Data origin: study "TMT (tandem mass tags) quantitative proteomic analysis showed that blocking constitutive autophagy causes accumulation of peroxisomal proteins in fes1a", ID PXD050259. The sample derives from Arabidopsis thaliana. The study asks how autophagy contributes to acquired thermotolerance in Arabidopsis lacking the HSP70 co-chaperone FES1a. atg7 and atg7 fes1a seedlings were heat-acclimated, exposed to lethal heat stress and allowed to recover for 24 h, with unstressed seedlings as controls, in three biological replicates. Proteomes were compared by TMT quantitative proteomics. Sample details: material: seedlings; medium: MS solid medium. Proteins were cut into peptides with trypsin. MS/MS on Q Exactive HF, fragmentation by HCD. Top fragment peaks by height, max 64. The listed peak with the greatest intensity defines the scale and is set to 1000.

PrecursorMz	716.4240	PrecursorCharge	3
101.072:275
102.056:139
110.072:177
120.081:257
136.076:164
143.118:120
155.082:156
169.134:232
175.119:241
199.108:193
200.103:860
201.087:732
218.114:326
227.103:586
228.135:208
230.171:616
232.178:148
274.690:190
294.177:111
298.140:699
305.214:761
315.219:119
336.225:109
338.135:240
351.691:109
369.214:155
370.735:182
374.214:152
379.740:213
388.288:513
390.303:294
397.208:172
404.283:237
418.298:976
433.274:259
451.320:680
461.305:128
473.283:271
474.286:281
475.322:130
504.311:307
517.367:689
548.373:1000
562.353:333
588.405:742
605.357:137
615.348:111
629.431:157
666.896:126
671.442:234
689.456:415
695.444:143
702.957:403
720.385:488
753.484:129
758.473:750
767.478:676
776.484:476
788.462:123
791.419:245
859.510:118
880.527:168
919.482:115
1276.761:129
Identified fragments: 218.114 y2; 418.298 b1; 517.367 b2; 588.405 b3; 689.456 b4; 776.484 b5; 702.957 b8^2; 767.478 b9^2; 880.527 b11^2; 200.103 y2-H2O; 201.087 y2-NH3; 671.442 b4-H2O; 758.473 b5-H2O; 390.303 a1; 298.140 int. PEA; 397.208 int. PEAV; 629.431 int. PVK(tmtpro); 101.072 imm. Q; 102.056 imm. E; 305.214 intact tag
Top hit: (tmtpro)-IVATSPVK(tmtpro)EPEAVQA (very high)
Modifications: a TMTpro tag on the N-terminus and a TMTpro tag on K8
Error: +0.3 ppm
Bonds covered: 9 of 14
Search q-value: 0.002